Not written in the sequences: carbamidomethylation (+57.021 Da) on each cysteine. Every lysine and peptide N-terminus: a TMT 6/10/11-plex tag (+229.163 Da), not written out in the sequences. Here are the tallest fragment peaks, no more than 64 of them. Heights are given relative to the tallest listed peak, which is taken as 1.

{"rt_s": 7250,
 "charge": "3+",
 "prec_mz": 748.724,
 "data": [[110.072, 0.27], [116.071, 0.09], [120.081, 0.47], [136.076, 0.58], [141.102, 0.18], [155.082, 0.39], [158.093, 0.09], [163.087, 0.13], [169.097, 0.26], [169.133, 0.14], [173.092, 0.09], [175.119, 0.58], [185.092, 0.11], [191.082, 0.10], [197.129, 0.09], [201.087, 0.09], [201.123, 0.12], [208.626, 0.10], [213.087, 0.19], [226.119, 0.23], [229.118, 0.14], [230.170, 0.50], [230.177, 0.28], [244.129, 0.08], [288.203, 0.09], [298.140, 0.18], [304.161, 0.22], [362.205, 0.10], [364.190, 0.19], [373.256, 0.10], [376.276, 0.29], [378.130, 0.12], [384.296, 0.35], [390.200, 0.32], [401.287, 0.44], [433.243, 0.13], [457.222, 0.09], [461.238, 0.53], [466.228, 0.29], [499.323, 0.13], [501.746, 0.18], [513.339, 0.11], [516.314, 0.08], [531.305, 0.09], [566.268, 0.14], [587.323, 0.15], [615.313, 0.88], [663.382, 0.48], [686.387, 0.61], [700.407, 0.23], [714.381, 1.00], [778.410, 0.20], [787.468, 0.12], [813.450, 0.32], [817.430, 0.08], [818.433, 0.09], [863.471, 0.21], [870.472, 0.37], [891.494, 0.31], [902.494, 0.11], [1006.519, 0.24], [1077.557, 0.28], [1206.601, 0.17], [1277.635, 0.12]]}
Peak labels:
175.12,y(1) +R
288.20,y(2) +I
401.29,y(3) +I
516.31,y(4) +D
663.38,y(5) +F
778.41,y(6) +D
891.49,y(7) +I
1006.52,y(8) +D
1077.56,y(9) +A
1206.60,y(10) +E
1277.64,y(11) +A
390.20,b(1) +C
461.24,b(2) +A
615.31,b(4) +PG
714.38,b(5) +V
813.45,b(6) +V
870.47,b(7) +G
158.09,y(1)-NH3
362.21,a(1)
433.24,a(2)
686.39,a(5)
141.10,internal AP-CO
155.08,internal PG
169.10,internal AP
173.09,internal AE-CO
201.09,internal AE
201.12,internal DI-CO
226.12,internal APG
229.12,internal DI
298.14,internal PAE
378.13,internal DFD
120.08,immonium F
230.17,cleaved tag
Sequence: CAPGVVGPAEADIDFDIIR - almost certain, 99%
Modifications: only the fixed ones | Elemental formula: C96[13C]4H159N24[15N]O31S | Calculated mass: 2243.1459 Da | Intensity explained: 66% | Cleavages seen: 17 of 18 | Taxon: Homo sapiens | Measured neutral mass: 2243.150 Da | Residues whose order the peaks leave open: P3-G4

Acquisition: Species: Homo sapiens. Digestion enzyme: trypsin. Precursors were fragmented using HCD; instrument: Q Exactive HF.